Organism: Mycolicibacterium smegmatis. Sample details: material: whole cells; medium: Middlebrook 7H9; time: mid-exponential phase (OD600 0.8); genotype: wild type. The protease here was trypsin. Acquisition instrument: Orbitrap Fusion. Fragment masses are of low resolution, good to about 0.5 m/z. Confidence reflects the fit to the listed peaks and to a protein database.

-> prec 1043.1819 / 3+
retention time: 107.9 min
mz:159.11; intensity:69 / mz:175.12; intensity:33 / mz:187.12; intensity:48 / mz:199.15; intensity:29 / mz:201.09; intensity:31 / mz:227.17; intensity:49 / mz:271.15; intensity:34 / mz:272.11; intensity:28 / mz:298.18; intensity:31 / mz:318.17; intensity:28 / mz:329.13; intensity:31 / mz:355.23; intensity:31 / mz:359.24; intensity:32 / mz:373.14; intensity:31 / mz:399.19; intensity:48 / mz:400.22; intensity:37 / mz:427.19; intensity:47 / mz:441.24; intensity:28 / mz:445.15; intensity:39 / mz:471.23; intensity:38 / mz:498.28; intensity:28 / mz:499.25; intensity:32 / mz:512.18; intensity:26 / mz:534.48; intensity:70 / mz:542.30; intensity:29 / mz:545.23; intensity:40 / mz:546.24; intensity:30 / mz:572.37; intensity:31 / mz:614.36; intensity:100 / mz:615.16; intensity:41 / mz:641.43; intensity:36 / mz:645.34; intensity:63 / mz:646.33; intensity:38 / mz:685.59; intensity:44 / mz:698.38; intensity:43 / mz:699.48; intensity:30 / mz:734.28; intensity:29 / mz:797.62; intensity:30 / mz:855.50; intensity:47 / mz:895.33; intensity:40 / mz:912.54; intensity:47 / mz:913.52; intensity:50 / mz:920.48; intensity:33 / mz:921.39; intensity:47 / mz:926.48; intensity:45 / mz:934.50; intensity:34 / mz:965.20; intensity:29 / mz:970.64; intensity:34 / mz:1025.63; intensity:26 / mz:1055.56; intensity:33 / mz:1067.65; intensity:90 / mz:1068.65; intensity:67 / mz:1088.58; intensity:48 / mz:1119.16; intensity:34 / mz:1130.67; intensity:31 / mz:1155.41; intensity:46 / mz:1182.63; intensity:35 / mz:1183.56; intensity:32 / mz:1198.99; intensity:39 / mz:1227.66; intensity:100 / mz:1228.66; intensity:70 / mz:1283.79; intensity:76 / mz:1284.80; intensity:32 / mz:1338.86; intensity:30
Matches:
1) LIAEPWDVGPGGYQVGNFPPLWTEWNGK (probable)
Chemical formula: C149H207N35O40
Mass error: -0.0 ppm
Matched intensity: 20%
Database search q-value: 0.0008
Taxon: Mycolicibacterium smegmatis
Residues whose order the peaks leave open: P5-P10, G11-F18, P20-L21, T23-W25, N26-K28
Fragment matches:
mz:159.11; intensity:69; annotation:immonium W / mz:175.12; intensity:33; annotation:unassigned / mz:187.12; intensity:48; annotation:unassigned / mz:199.15; intensity:29; annotation:a2 / mz:201.09; intensity:31; annotation:unassigned / mz:227.17; intensity:49; annotation:b2 / mz:271.15; intensity:34; annotation:unassigned / mz:272.11; intensity:28; annotation:unassigned / mz:298.18; intensity:31; annotation:b3 / mz:318.17; intensity:28; annotation:y3 / mz:329.13; intensity:31; annotation:unassigned / mz:355.23; intensity:31; annotation:unassigned / mz:359.24; intensity:32; annotation:unassigned / mz:373.14; intensity:31; annotation:unassigned / mz:399.19; intensity:48; annotation:unassigned / mz:400.22; intensity:37; annotation:unassigned / mz:427.19; intensity:47; annotation:b4 / mz:441.24; intensity:28; annotation:unassigned / mz:445.15; intensity:39; annotation:unassigned / mz:471.23; intensity:38; annotation:unassigned / mz:498.28; intensity:28; annotation:unassigned / mz:499.25; intensity:32; annotation:unassigned / mz:512.18; intensity:26; annotation:unassigned / mz:534.48; intensity:70; annotation:unassigned / mz:542.30; intensity:29; annotation:unassigned / mz:545.23; intensity:40; annotation:unassigned / mz:546.24; intensity:30; annotation:unassigned / mz:572.37; intensity:31; annotation:unassigned / mz:614.36; intensity:100; annotation:unassigned / mz:615.16; intensity:41; annotation:unassigned / mz:641.43; intensity:36; annotation:unassigned / mz:645.34; intensity:63; annotation:unassigned / mz:646.33; intensity:38; annotation:unassigned / mz:685.59; intensity:44; annotation:unassigned / mz:698.38; intensity:43; annotation:unassigned / mz:699.48; intensity:30; annotation:unassigned / mz:734.28; intensity:29; annotation:y6 / mz:797.62; intensity:30; annotation:unassigned / mz:855.50; intensity:47; annotation:unassigned / mz:895.33; intensity:40; annotation:unassigned / mz:912.54; intensity:47; annotation:unassigned / mz:913.52; intensity:50; annotation:unassigned / mz:920.48; intensity:33; annotation:y7 / mz:921.39; intensity:47; annotation:unassigned / mz:926.48; intensity:45; annotation:unassigned / mz:934.50; intensity:34; annotation:unassigned / mz:965.20; intensity:29; annotation:unassigned / mz:970.64; intensity:34; annotation:unassigned / mz:1025.63; intensity:26; annotation:y18^2 / mz:1055.56; intensity:33; annotation:unassigned / mz:1067.65; intensity:90; annotation:unassigned / mz:1068.65; intensity:67; annotation:unassigned / mz:1088.58; intensity:48; annotation:unassigned / mz:1119.16; intensity:34; annotation:unassigned / mz:1130.67; intensity:31; annotation:y9 / mz:1155.41; intensity:46; annotation:unassigned / mz:1182.63; intensity:35; annotation:unassigned / mz:1183.56; intensity:32; annotation:unassigned / mz:1198.99; intensity:39; annotation:unassigned / mz:1227.66; intensity:100; annotation:y10 / mz:1228.66; intensity:70; annotation:y10+i / mz:1283.79; intensity:76; annotation:unassigned / mz:1284.80; intensity:32; annotation:unassigned / mz:1338.86; intensity:30; annotation:unassigned